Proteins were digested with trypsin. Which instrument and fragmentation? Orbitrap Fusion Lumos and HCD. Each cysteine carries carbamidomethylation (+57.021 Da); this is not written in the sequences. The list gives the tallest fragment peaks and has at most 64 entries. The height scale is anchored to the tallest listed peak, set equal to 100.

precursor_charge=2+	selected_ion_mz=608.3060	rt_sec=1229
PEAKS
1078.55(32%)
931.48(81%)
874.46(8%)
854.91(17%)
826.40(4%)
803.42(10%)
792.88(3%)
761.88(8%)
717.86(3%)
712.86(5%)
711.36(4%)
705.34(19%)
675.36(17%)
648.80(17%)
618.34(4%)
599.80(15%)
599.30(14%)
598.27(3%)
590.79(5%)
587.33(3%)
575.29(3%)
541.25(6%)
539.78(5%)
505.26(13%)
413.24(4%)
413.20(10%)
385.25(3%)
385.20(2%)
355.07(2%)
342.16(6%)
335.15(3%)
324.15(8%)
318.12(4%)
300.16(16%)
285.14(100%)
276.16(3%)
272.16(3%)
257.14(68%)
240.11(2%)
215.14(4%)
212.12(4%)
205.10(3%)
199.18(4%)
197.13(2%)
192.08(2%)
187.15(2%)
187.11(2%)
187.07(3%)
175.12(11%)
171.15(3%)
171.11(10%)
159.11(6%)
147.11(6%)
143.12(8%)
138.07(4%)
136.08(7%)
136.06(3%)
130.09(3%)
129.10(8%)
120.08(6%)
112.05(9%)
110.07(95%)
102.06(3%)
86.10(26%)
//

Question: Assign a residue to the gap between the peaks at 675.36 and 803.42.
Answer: A gap of 128.06 fits glutamine (Q), residue mass 128.06.

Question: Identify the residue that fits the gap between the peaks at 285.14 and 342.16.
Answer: The step is 57.02; glycine (G) has residue mass 57.02 and matches it.

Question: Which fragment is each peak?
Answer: y1 175.12; y2 335.15; y4 505.26; y5 618.34; y6 675.36; y7 803.42; y8 874.46; y9 931.48; y10 1078.55; y10 2+ 539.78; b2 285.14; b3 342.16; b4 413.20; b5 541.25; b6 598.27; b7 711.36; y2-NH3 318.12; b3-H2O 324.15; a2 257.14; a4 385.20; precursor-H2O 2+ 599.30; internal GI-CO 143.12; internal GI 171.11; internal FG 205.10; imm. L/I 86.10; imm. H 110.07; imm. F 120.08; precursor-H2O 2+ isotope 599.80

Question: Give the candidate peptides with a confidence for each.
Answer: HFGAQGIGLCR
ID confidence: very strong